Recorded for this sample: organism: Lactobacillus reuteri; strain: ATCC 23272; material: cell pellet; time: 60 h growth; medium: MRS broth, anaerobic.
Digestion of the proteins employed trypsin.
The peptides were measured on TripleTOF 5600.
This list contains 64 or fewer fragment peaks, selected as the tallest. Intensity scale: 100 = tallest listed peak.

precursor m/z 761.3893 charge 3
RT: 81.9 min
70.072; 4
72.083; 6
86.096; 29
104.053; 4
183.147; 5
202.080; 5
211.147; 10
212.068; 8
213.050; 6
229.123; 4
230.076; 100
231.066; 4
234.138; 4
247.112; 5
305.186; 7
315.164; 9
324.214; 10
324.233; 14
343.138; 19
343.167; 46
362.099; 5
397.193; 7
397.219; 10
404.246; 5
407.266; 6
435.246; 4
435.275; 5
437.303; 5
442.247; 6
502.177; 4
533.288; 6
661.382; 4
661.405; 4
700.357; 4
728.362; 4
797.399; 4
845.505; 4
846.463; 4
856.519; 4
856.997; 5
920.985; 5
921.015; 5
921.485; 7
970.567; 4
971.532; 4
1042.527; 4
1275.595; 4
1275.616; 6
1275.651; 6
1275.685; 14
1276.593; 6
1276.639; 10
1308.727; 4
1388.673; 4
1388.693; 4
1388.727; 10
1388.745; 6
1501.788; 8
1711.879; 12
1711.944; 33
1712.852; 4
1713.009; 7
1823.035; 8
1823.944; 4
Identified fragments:
72.083	imm. V
86.096	imm. L/I
183.147	internal-PI-CO
202.080	a2
211.147	internal-PI
212.068	b2-H2O
213.050	b2-NH3
230.076	b2
234.138	y2
305.186	y3
315.164	a3
343.167	b3
404.246	y4
437.303	internal-PILL
442.247	b4
533.288	y5
661.382	y6
845.505	y8
920.985	y17²⁺
921.485	y17²⁺ isotope
970.567	y18²⁺
1275.651	y12
1388.727	y13
1501.788	y14
1711.944	y16
1823.035	y17-H2O
1823.944	y17-NH3
Peptide: DNLVEPILLGDEEAIKEVASK
ID confidence: near certain
Next best: nothing close
Molecular formula: C100H168N24O36
Theoretical neutral mass: 2281.2053 Da
Mass error: -25.9 ppm
Intensity explained: 61%
Bonds covered: 13 of 20
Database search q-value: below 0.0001
Protein: Phosphate acetyltransferase (Lreu_0398, A5VIJ3)
Taxon: Limosilactobacillus reuteri
Observed mass: 2281.146 Da
Order taken from the database: D1-N2, P6-I7, G10-E13, A14-I15, S20-K21